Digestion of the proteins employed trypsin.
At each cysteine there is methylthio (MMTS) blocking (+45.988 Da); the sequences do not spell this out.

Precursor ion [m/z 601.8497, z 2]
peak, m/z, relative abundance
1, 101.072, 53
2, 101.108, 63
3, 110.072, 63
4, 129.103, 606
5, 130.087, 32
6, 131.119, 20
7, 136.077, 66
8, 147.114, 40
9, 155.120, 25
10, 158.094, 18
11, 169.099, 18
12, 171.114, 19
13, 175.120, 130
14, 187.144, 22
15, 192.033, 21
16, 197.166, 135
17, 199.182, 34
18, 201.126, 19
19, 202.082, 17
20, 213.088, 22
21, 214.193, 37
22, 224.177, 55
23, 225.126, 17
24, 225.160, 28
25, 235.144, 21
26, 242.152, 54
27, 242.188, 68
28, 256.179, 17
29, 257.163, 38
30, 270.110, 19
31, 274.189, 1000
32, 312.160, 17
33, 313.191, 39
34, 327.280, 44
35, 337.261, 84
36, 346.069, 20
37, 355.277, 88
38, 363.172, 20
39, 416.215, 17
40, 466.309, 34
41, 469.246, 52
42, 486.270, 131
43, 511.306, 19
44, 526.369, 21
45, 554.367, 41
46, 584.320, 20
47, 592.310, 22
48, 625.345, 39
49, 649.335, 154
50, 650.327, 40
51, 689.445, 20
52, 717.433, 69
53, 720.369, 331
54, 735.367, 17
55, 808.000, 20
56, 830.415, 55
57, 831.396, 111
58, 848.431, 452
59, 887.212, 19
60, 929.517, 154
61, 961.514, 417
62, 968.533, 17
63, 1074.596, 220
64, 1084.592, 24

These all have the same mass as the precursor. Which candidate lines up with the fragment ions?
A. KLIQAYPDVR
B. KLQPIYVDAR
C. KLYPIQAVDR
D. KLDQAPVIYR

The answer is KLIQAYPDVR, option A. Ion matches (b and y): 13 for A, 5 for B, 4 for C and 4 for D.

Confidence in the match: almost certain, 99%
Peak labels: 101.072 is imm. Q; 101.108 is a1; 136.077 is imm. Y; 158.094 is y1-NH3; 175.120 is y1; 213.088 is int. PD; 214.193 is a2; 224.177 is b2-H2O; 225.160 is b2-NH3; 242.152 is int. IQ; 242.188 is b2; 256.179 is y2-H2O; 257.163 is y2-NH3; 274.189 is y2; 313.191 is int. IQA; 327.280 is a3; 337.261 is b3-H2O; 355.277 is b3; 466.309 is b4-NH3; 469.246 is y4-NH3; 486.270 is y4; 554.367 is b5; 649.335 is y5; 717.433 is b6; 720.369 is y6; 830.415 is y7-H2O; 831.396 is y7-NH3; 848.431 is y7; 929.517 is b8; 961.514 is y8; 1074.596 is y9